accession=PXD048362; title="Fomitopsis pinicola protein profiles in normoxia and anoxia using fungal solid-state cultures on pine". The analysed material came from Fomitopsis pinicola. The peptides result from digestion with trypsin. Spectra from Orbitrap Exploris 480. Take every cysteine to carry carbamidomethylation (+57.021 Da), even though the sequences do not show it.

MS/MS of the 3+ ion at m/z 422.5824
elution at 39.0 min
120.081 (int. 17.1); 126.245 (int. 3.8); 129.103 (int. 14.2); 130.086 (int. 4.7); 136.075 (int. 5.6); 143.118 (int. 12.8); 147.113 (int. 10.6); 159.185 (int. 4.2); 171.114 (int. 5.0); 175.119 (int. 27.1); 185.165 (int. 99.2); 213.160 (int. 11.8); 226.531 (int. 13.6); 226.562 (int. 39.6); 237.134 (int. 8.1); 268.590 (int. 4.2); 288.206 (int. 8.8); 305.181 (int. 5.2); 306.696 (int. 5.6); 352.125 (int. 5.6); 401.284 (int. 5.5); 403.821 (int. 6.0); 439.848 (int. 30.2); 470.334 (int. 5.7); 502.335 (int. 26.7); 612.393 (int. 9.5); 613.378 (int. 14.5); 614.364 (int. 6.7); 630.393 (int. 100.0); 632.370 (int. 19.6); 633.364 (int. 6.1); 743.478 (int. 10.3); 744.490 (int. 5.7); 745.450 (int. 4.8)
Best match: GLLQGHSATLLR (probable, 90%)
Mods: none
Molecular formula: C55H96N18O16
Theoretical neutral mass: 1264.7252 Da
Share of listed intensity explained: 15%
Bonds covered: 5 of 11
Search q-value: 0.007
Residues the ladder does not order: G1-L2, L3-A8
Fragment ions: a2 143.118, b2 171.114, y1 175.119, y2 288.206, y3 401.284, y4 502.335